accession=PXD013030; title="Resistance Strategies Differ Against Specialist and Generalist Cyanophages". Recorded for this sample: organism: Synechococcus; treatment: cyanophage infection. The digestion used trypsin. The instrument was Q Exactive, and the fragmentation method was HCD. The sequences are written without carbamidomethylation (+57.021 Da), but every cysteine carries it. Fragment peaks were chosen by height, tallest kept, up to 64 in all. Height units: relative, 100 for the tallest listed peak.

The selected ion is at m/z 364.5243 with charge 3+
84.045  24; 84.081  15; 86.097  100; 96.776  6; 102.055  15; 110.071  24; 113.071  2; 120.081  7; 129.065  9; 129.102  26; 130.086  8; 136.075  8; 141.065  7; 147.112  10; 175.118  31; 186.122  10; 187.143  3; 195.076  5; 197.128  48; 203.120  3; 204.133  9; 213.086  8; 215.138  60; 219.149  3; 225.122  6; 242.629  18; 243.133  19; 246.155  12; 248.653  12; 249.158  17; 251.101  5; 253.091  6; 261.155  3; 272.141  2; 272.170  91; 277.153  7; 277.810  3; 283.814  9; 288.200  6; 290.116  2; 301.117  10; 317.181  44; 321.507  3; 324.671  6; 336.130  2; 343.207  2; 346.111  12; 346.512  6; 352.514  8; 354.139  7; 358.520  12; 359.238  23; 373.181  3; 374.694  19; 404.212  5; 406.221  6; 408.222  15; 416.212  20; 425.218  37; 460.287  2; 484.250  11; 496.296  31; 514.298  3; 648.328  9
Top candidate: ELTDHHLAR
Confidence in the match: high
Other candidates: none in contention
Modified residues: none; Chemical formula: C46H74N16O15; Error: -0.8 ppm; Matched intensity: 54%
Fragment annotation: y1+ (175.12), y2+ (246.16), y3+ (359.24), y4+ (496.30), y4++ (248.65), y5++ (317.18), y6++ (374.69), y7++ (425.22), y7+++ (283.81), y8+++ (321.51), b2+ (243.13), y7-H2O++ (416.21), b2-H2O+ (225.12), a1+ (102.06), a2+ (215.14), prec-H2O+++ (358.52), int DH (253.09), int TDH-H2O (336.13), int TDH (354.14), imm. E-H2O (84.05), imm. L/I (86.10), imm. H (110.07)